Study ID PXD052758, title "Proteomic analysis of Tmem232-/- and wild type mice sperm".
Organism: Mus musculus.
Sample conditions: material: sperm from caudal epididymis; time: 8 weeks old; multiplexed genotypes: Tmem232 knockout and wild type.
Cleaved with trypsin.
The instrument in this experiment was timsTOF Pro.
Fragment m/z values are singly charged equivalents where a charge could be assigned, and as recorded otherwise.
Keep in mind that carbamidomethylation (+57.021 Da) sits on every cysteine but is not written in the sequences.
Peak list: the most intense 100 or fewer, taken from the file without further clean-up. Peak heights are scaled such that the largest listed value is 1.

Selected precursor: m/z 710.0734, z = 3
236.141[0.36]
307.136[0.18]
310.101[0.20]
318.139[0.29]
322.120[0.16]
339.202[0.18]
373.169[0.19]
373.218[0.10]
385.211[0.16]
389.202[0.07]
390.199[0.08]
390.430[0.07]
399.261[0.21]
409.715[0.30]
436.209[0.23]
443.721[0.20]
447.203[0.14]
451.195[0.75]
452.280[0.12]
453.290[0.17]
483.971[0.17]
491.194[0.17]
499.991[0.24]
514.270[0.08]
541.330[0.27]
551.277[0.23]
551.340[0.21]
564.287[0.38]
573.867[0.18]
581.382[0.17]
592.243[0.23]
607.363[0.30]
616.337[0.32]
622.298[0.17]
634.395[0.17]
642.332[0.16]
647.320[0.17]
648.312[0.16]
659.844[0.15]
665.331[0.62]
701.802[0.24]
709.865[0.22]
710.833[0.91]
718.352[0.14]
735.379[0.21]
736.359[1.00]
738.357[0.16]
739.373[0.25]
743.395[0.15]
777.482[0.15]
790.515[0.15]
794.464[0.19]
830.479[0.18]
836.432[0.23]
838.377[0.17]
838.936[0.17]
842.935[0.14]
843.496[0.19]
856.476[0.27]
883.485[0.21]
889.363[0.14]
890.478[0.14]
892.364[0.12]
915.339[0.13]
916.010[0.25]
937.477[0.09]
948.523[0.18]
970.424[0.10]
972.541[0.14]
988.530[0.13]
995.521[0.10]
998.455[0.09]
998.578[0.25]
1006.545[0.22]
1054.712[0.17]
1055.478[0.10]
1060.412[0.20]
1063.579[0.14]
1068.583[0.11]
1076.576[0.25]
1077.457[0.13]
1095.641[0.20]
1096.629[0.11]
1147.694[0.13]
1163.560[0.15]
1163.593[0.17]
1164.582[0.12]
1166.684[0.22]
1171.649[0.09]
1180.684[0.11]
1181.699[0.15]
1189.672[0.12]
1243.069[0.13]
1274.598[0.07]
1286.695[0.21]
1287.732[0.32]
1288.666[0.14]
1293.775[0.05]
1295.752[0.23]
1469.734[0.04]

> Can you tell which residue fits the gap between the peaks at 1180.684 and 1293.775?
For a gap of 113.091, the match is leucine or isoleucine (L/I), with residue mass 113.084.

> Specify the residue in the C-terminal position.
Lysine (K).

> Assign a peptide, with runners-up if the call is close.
* ALITTDVKPIAGLVATLSGCK (high)

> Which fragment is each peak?
736.359 = y(7), 451.195 = y(4), 665.331 = y(6), 564.287 = y(5), 409.715 = y(8)-NH3²⁺, 856.476 = y(17)-H2O²⁺, 916.010 = y(18)²⁺, 1076.576 = y(11), 1286.695 = y(13), 399.261 = b(4), 948.523 = y(9), 339.202 = internal PIAG, 647.320 = y(6)-H2O, 648.312 = y(6)-NH3, 972.541 = y(19)²⁺, 718.352 = y(7)-H2O, 988.530 = y(10)-NH3, 1189.672 = y(12), 1180.684 = b(12), 1171.649 = y(12)-H2O, 1293.775 = b(13)

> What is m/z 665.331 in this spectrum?
mz=665.331; ion=y(6); description=the last 6 residues (TLSGCK), charge 1+

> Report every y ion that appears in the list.
y4, y5, y6, y7, y9, y11, y12, y13, y18 and y19.

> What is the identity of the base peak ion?
What appears at m/z 736.359 is y(7), namely the last 7 residues (ATLSGCK), charge 1+.

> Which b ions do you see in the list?
b4, b12 and b13.